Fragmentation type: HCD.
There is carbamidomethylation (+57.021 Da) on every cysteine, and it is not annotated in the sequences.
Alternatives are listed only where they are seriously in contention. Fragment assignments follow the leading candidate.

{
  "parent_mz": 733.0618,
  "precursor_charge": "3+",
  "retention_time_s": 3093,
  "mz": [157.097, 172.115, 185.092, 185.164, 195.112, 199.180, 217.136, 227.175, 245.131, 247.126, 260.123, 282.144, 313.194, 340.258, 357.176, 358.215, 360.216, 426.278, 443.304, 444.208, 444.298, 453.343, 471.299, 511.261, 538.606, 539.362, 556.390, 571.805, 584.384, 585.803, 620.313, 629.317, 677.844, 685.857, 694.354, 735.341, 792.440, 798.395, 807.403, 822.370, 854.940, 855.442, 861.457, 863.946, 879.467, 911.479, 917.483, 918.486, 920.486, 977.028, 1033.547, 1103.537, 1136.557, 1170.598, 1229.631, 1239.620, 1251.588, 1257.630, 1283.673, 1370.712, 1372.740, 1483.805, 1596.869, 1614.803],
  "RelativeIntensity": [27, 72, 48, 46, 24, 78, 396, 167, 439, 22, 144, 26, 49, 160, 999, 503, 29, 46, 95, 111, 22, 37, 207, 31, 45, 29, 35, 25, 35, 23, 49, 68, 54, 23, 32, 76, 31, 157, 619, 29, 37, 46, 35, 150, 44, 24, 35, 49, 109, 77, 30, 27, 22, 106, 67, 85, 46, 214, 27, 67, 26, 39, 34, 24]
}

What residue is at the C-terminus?
Residue: glycine (G).

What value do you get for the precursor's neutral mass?
Evaluating 3 × (m/z − 1.00728) gives 2196.164 Da.

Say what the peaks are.
y3 260.123
y4 357.176
y5 444.208
y8 735.341
y9 822.370
y12 1103.537
y15++ 694.354
y17++ 807.403
y18++ 863.946
y19++ 920.486
y20++ 977.028
b2 245.131
b3 358.215
b4 471.299
b5 584.384
y17-H2O++ 798.395
y18-H2O++ 854.940
y19-H2O++ 911.479
a2 217.136
a4 443.304
a5 556.390
int(SP-CO) 157.097
int(SP) 185.092
int(PP) 195.112
int(LL-CO) 199.180
int(LL) 227.175
int(SPP) 282.144
int(LLL) 340.258
int(LLLL) 453.343
int(PEAGR) 511.261
y18-H2O++ M+1 855.442

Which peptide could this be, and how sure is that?
MLLLLPEAGRPALSPGHSPPSG - near certain